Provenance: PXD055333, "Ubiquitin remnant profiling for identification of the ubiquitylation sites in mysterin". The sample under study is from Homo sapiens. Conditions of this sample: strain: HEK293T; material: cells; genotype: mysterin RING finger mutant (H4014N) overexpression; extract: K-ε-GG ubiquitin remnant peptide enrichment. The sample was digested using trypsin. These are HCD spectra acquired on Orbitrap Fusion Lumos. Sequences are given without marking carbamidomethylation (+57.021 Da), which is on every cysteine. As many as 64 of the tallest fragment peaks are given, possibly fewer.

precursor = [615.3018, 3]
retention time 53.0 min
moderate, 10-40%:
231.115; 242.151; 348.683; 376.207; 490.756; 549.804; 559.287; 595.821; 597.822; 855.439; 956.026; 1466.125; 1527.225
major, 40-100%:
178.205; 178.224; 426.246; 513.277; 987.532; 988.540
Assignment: QFDASTPK[+114.0429]NDISPPGR
ID confidence: 90%
Other contenders: none close
PTMs: a diglycine remnant of ubiquitin on K8; Theoretical neutral mass: 1842.8860 Da; Intensity explained: 24%; Backbone bonds with an ion: 4 of 15; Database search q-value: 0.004; Protein: DNA excision repair protein ERCC-6-like (ERCC6L, Q2NKX8); Location: 1058-1073; Protein's organism: Homo sapiens
Assigned peaks:
| m/z | ion |
|---|---|
| 426.246 | y4+ |
| 513.277 | y5+ |
| 597.822 | y10++ |
| 855.439 | y8+ |